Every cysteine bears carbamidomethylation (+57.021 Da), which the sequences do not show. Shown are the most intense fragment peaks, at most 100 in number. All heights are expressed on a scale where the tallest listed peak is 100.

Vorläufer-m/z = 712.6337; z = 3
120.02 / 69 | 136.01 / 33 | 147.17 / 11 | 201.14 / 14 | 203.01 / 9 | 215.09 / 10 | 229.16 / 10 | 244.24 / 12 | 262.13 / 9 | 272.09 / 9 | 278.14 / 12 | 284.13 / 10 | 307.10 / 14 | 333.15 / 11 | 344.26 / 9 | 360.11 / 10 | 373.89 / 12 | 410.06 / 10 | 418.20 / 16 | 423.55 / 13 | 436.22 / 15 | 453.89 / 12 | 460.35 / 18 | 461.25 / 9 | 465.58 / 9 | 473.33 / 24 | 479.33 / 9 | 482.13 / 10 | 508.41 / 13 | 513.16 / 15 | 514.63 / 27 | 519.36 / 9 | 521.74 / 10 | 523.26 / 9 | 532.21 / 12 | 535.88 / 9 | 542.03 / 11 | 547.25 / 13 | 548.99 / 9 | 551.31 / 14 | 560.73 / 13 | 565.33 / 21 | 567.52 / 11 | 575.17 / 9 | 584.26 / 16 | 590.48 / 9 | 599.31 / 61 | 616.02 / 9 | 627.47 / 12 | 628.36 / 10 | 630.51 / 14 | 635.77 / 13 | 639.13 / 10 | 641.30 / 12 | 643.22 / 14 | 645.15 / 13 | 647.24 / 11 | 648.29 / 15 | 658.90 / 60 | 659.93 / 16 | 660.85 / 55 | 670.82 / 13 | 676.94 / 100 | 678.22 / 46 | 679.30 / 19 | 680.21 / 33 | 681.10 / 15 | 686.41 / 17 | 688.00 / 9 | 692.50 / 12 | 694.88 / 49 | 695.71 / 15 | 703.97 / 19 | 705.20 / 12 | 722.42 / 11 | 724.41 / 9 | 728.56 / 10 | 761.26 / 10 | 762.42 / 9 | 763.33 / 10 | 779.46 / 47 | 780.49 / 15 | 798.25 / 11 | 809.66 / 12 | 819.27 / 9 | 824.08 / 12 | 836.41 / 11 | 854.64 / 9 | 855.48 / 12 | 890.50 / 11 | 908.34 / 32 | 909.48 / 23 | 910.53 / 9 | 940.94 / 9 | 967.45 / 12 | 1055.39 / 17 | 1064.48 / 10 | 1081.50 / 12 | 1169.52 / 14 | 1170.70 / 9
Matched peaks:
y1	147.17
y2	307.10
y3	436.22
y4	565.33
y5	678.22
y6	779.46
y7	908.34
y8	1055.39
y9	1169.52
b3	278.14
y6-H2O	761.26
b2-H2O	203.01
imm(F)	120.02
imm(Y)	136.01
y6 isotope	780.49
y7 isotope	909.48
y9 isotope	1170.70
Rank 1: YGGCLGNMNNFETLEECK (99%)
Modified residues: only the fixed ones
Theoretical neutral mass: 2134.8758 Da
Explained intensity: 24%
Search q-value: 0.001
Source protein: Tissue factor pathway inhibitor (TFPI, P10646)
Protein's organism: Homo sapiens
Residues the ladder does not order: Y1-G3, C4-N9

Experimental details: The analysed material came from Homo sapiens. Sample conditions: material: neuron-derived exosomes from blood plasma; clinical group: Parkinson disease; extract: L1CAM immunocapture, S-trap tryptic digest. The proteins were cleaved with trypsin. The measurements used Orbitrap Fusion as the mass spectrometer and HCD for fragmentation. Fragment masses are of low resolution, good to about 0.5 m/z.